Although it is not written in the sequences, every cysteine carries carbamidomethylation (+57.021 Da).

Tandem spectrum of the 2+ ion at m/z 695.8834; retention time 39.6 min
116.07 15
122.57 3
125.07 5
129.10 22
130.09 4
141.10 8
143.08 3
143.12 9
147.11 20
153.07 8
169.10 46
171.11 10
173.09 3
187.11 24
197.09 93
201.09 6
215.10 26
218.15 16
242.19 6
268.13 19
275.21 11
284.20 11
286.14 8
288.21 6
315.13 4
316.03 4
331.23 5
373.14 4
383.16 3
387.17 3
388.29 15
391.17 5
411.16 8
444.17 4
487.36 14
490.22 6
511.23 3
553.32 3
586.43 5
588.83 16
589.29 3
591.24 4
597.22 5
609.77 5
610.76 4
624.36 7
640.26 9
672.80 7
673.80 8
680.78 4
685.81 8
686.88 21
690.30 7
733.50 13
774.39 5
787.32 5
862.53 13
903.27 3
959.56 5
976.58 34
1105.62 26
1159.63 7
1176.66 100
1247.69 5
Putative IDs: {"[+42.0106]-TAAENEFVVLKK": 0.99}
Modified residues: acetylation on the N-terminus
Mass error: +1.3 ppm
Intensity explained: 72%
Backbone bonds with an ion: 11 of 11
Order not fixed by the main ion series: none
Annotated peaks: 116.07 (a_1), 129.10 (y_1-H2O), 130.09 (y_1-NH3), 143.08 (internal-AA), 147.11 (y_1), 173.09 (internal-AE-CO), 187.11 (a_2), 197.09 (b_2-H2O), 201.09 (internal-AE), 215.10 (b_2), 242.19 (internal-LK), 268.13 (b_3-H2O), 275.21 (y_2), 286.14 (b_3), 315.13 (internal-AEN), 373.14 (internal-ENE), 388.29 (y_3), 444.17 (internal-AENE), 487.36 (y_4), 553.32 (y_9++), 586.43 (y_5), 588.83 (y_10++), 624.36 (y_11++), 640.26 (b_6-H2O), 686.88 (parent-H2O++), 733.50 (y_6), 787.32 (b_7-H2O), 862.53 (y_7), 959.56 (y_8-NH3), 976.58 (y_8), 1105.62 (y_9), 1159.63 (y_10-NH3), 1176.66 (y_10), 1247.69 (y_11)

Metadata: Taxon: Homo sapiens. Fragmentation: HCD.